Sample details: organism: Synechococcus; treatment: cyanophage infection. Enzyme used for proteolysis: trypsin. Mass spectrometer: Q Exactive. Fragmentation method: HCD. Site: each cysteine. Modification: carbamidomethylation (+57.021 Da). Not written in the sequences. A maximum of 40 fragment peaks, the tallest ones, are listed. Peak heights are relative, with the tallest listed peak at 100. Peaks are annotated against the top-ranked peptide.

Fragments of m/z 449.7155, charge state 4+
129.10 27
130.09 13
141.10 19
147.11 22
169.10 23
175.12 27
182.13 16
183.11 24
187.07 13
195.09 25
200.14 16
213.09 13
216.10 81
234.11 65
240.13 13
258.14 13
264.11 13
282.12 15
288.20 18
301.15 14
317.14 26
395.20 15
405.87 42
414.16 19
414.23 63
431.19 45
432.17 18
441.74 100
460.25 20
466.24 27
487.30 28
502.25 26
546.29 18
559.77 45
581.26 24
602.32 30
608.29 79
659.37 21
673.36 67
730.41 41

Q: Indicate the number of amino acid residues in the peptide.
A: It has 16 residues.

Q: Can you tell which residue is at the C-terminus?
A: Lysine, symbol K.

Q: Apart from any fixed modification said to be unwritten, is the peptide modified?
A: Yes, as follows: deamidation on Q14.

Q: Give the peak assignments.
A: {"y1": 147.11, "y8^2": 502.25, "y9^2": 559.77, "y10^2": 608.29, "y10^3": 405.87, "b2": 195.09, "b3": 282.12, "b4": 395.20, "b5": 466.24, "b6": 581.26, "y1-H2O": 129.10, "y1-NH3": 130.09, "y2-H2O": 258.14, "b3-H2O": 264.11}

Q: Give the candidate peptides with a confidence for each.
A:
  GHSLADPDELRAEQ[Deamidated]EK | 0.90

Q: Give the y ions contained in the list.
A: y1, y8, y9 and y10.

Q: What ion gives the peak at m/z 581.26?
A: The peak at m/z 581.26 is b6: the first 6 residues (GHSLAD), charge 1+.